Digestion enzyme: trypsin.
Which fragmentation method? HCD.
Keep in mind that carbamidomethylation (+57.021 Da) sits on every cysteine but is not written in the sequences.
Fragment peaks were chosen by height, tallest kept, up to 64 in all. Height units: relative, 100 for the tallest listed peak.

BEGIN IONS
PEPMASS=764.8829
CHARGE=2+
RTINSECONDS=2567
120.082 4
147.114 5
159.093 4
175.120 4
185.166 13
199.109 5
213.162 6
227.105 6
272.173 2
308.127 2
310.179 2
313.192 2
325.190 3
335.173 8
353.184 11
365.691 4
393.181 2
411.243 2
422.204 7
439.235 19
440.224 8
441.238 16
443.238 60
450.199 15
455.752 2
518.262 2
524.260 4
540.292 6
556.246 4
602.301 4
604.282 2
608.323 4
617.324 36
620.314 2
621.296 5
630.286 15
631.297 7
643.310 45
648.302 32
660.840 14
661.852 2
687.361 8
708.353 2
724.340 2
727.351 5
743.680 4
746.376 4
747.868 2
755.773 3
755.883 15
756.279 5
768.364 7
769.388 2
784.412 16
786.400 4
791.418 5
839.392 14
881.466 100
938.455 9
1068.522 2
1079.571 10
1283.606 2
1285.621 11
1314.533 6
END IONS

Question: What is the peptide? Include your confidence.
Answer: [-17.0265]-QPSPGPTPPPFPGNR
Match confidence: near certain, 99%

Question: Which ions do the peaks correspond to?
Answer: 175.120 y1; 443.238 y4; 687.361 y6; 784.412 y7; 881.466 y8; 441.238 y8 2+; 1079.571 y10; 540.292 y10 2+; 617.324 y12 2+; 660.840 y13 2+; 393.181 b4; 450.199 b5; 648.302 b7; 608.323 y12-H2O 2+; 630.286 b7-H2O; 727.351 b8-H2O; 1068.522 b11-H2O; 422.204 a5; 755.883 parent-H2O 2+; 199.109 internal-PT; 353.184 internal-PGPT; 439.235 internal-PPPF; 120.082 immonium F

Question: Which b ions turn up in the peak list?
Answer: b4, b5 and b7.

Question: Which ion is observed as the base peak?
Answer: The peak at m/z 881.466 is the ion y8, which here means the last 8 residues (PPPFPGNR), charge 1+.

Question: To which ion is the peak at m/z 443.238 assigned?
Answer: That peak, m/z 443.238, is y4: the last 4 residues (PGNR), charge 1+.

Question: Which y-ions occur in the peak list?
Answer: y1, y4, y6, y7, y8, y10, y12 and y13.